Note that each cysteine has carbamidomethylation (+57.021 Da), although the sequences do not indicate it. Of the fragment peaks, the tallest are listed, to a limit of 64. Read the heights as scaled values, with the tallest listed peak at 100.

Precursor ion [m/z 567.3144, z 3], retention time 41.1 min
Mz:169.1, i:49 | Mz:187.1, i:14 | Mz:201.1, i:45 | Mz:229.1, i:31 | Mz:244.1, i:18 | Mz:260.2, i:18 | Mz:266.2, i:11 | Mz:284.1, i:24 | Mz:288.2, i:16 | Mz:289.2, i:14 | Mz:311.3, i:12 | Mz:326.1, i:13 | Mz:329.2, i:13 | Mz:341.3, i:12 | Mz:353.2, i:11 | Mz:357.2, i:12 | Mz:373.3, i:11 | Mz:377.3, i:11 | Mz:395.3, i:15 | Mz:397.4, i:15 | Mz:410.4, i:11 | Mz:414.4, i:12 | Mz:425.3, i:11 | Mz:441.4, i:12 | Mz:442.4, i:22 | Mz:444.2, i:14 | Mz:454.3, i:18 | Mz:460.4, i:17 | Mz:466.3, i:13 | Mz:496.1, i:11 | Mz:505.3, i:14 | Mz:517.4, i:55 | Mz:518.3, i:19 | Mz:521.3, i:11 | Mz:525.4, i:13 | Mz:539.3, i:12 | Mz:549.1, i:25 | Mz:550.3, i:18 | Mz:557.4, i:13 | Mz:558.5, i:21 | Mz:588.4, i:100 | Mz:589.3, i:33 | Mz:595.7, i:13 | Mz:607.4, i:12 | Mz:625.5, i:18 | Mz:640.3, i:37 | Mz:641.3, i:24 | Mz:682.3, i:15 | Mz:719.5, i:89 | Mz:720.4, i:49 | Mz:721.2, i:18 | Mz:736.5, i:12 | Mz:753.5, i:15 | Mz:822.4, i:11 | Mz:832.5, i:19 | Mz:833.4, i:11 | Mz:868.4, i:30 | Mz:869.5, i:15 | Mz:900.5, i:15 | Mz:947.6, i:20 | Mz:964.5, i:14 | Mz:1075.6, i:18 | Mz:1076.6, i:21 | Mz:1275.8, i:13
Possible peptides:
#1 VEPVSIGADLMAGSLIK: 0.99
Modifications: none
Calculated mass: 1698.9226 Da
Error: -0.7 ppm
Bonds covered: 13 of 16
Observed mass: 1698.921 Da
Order not shown by the fragments: V1-E2, S5-I6, I16-K17
What each peak is: 260.2 = y2; 373.3 = y3; 187.1 = y3(2+); 460.4 = y4; 517.4 = y5; 588.4 = y6; 719.5 = y7; 832.5 = y8; 947.6 = y9; 1075.6 = y11; 1275.8 = y13; 736.5 = y15(2+); 229.1 = b2; 326.1 = b3; 425.3 = b4; 625.5 = b6; 682.3 = b7; 753.5 = b8; 377.3 = b8(2+); 868.4 = b9; 442.4 = y4-18; 607.4 = b6-18; 201.1 = a2; 518.3 = y5 13C; 589.3 = y6 13C; 720.4 = y7 13C; 833.4 = y8 13C; 869.5 = b9 13C

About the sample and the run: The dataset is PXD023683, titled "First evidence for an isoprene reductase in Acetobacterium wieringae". The sample: organism: enrichment culture (Acetobacterium wieringae and Comamonas sp.); material: cells; medium: H2/bicarbonate minimal medium; treatment: isoprene; time: 10 days. Protein digestion was performed with trypsin. Mass spectrometer: Orbitrap Fusion Lumos. Fragmentation method: HCD. The fragment scans are low resolution (about ±0.5 m/z).